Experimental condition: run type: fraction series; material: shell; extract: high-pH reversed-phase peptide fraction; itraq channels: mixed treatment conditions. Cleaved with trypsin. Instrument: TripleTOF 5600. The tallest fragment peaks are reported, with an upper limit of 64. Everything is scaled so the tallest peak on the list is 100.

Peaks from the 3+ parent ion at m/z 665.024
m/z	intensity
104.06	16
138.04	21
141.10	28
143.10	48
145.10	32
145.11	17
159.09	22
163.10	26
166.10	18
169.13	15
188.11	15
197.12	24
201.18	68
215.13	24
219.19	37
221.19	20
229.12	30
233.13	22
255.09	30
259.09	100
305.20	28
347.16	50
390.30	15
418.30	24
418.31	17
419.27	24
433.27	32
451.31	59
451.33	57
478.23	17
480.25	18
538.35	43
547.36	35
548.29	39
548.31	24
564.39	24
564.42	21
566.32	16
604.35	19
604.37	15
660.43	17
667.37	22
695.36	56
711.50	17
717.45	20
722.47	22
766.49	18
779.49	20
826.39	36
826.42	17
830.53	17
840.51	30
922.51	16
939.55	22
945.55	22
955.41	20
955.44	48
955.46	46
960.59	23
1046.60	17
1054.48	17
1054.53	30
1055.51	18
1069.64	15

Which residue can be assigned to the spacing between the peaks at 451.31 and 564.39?
A gap of 113.08 fits leucine or isoleucine (L/I), residue mass 113.08.

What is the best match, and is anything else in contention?
#1 (+304.21)-QDFMEVVEFLK(+304.21) | very high, 99%

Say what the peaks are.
{"451.31": "y1", "564.39": "y2", "840.51": "y4", "433.27": "b1", "548.29": "b2", "695.36": "b3", "826.42": "b4", "955.46": "b5", "1054.53": "b6", "667.37": "a3"}

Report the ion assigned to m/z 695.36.
It is b3 at m/z 695.36: the first 3 residues (QDF), charge 1+.

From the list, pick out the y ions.
y1, y2 and y4.

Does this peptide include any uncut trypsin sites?
No, none.